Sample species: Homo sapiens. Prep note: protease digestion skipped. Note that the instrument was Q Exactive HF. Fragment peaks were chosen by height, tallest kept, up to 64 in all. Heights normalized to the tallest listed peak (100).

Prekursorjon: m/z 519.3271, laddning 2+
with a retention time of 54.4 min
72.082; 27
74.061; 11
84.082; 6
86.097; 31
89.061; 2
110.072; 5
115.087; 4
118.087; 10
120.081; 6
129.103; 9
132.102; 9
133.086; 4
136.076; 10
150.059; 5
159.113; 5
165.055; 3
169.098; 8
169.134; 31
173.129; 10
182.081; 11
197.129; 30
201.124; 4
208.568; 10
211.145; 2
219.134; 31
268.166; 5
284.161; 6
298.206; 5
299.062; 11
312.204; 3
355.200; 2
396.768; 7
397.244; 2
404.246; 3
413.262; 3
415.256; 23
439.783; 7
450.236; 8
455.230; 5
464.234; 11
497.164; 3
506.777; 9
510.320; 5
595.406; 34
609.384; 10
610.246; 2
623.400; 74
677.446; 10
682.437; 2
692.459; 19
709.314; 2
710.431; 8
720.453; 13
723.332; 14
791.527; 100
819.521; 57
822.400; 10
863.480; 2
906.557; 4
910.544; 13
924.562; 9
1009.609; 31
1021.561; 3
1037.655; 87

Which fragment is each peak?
{"a7": 791.527, "p": 1037.655, "b5": 623.400, "b7": 819.521, "a5": 595.406, "y2": 219.134, "imm. L/I": 86.097, "imm. V": 72.082, "y4": 415.256, "a6": 692.459, "b6": 720.453, "y1": 132.102, "PVS internal": 284.161, "imm. K-NH3": 84.082, "b4": 510.320, "b8": 906.557, "y2-H2O": 201.124, "b3": 413.262, "b5²⁺": 312.204, "y4-H2O": 397.244}

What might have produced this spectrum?
RQKPIPVSL [0.99]

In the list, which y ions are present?
y1, y2 and y4.

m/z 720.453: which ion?
What appears at m/z 720.453 is b6, namely the first 6 residues (RQKPIP), charge 1+.